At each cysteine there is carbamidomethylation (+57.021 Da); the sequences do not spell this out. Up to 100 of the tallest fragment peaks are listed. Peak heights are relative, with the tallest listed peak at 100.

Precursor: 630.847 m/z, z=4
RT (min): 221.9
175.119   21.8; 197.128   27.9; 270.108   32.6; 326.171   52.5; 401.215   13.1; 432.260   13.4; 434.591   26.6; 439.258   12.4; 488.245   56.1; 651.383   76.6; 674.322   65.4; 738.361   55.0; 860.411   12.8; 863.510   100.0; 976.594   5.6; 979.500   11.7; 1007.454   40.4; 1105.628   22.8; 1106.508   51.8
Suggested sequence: DILHMQPGDVIPVELPEHLVLR - fairly high, 90%
Theoretical neutral mass: 2519.3570 Da; Matched intensity: 70%; Species: Pseudomonas putida
Fragment annotation:
175.119	y1
197.128	int PV
270.108	int PGD
326.171	int PVE
432.260	y7²⁺
434.591	y11³⁺
439.258	int IPVE
651.383	y11²⁺
738.361	b6
863.510	y7
976.594	y8
1007.454	b9
1105.628	y9
Likely co-fragmented peptide: YASLIYTGYWWSPER, charge 3, m/z 631.30; its peaks: y3 401.215, y4 488.245, y5 674.322, y6 860.411

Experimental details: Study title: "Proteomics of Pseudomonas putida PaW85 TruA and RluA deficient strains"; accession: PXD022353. This sample is of Pseudomonas putida KT2440 origin. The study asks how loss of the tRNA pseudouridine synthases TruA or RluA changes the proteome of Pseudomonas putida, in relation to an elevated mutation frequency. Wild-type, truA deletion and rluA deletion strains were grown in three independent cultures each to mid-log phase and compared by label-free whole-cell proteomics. Experimental condition: strain: PaW85 (KT2440 isogenic); material: whole cells; genotype: truA deletion; medium: M9 glucose + casamino acids; time: mid-log phase. Enzyme: trypsin. Instrument = LTQ Orbitrap XL.